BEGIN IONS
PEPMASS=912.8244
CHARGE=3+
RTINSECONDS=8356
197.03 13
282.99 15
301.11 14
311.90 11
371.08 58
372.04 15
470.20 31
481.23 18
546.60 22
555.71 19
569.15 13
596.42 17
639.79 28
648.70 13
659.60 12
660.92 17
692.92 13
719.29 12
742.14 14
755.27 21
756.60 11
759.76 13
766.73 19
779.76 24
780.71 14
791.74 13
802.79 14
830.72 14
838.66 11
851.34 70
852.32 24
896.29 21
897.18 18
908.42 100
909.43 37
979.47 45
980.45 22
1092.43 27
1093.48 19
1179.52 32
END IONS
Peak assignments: 197.03 is b2, 371.08 is y3, 372.04 is y3 isotope, 470.20 is y4, 555.71 is b11(2+), 569.15 is y5, 648.70 is b13(2+), 755.27 is y16-H2O(2+), 779.76 is b15(2+), 851.34 is y9, 852.32 is y9 isotope, 896.29 is b9, 908.42 is y10, 909.43 is y10 isotope, 979.47 is y11, 980.45 is y11 isotope, 1092.43 is y12 or b11-H2O, 1179.52 is y13
Sequence: VPAPESTDVLTVSNFSLAGPGGAVVPVR (confidence 90%)
Calculated monoisotopic mass: 2735.4494 Da | Cleavages seen: 11 of 27 | Neutral mass: 2735.451 Da

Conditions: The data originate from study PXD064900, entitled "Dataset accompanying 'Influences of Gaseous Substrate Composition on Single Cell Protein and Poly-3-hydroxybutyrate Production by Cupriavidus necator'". Sample origin: Cupriavidus necator H16. Experimental condition: strain: H16 (ATCC 17699); material: cell pellet; medium: defined minimal medium DSM 55 modified. The proteins had been digested by trypsin. For these measurements the instrument was Orbitrap Fusion Lumos. Expect fragment mass errors of up to 0.5 m/z.